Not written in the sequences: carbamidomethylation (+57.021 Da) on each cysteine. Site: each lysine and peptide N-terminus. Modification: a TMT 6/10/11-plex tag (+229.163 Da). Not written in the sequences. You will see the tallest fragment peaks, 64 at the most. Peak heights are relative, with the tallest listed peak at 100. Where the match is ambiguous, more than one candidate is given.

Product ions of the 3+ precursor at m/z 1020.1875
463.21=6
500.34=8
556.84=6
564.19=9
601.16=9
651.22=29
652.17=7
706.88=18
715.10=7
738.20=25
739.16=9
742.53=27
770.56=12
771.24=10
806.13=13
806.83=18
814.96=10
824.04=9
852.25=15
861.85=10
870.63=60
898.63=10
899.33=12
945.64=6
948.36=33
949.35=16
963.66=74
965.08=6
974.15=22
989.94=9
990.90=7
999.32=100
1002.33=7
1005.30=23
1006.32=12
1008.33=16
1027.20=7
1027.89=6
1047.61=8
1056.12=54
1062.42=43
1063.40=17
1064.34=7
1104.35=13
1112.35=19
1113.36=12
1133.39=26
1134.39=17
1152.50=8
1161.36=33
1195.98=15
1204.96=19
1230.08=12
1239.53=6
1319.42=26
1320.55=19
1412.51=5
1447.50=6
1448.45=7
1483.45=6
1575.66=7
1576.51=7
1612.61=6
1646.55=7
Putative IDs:
  ELENHFLGGGEAGAQGEAGGPLSSTSK - secure
Mods: only the fixed ones
Formula: C125[13C]8H210N34[15N]2O46
Theoretical neutral mass: 3057.5409 Da
Mass error: -0.1 ppm
Cleavages seen: 19 of 26
Protein's organism: Mus musculus
Fragment annotation: 463.21 [y2]; 564.19 [y3]; 651.22 [y4]; 738.20 [y5]; 948.36 [y7]; 1005.30 [y8]; 1062.42 [y9]; 1133.39 [y10]; 1319.42 [y12]; 1447.50 [y13]; 1575.66 [y15]; 1646.55 [y16]; 824.04 [y16²⁺]; 974.15 [y20²⁺]; 601.16 [b3]; 715.10 [b4]; 852.25 [b5]; 999.32 [b6]; 500.34 [b6²⁺]; 1112.35 [b7]; 556.84 [b7²⁺]; 1412.51 [b11]; 706.88 [b11²⁺]; 1483.45 [b12]; 770.56 [b13²⁺]; 806.83 [b14²⁺]; 870.63 [b15²⁺]; 899.33 [b16²⁺]; 963.66 [b17²⁺]; 1027.20 [b19²⁺]; 1056.12 [b20²⁺]; 1161.36 [b22²⁺]; 1204.96 [b23²⁺]; 814.96 [y16-H2O²⁺]; 989.94 [b18-H2O²⁺]; 861.85 [b15-NH3²⁺ or b15-H2O²⁺]; 1104.35 [b21²⁺ or y22²⁺]; 1195.98 [b23-NH3²⁺ or b23-H2O²⁺]; 652.17 [y4 isotope]; 739.16 [y5 isotope]; 949.35 [y7 isotope]; 1006.32 [y8 isotope]; 1063.40 [y9 isotope]; 1113.36 [b7 isotope]; 1134.39 [y10 isotope]; 1320.55 [y12 isotope]; 1576.51 [y15 isotope]

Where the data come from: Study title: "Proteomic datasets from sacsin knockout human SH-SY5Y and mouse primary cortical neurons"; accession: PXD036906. Material from Mus musculus was analysed. The proteins were cleaved with trypsin. Fragmentation technique: CID. Fragments were measured at unit resolution, so match them within 0.5 m/z.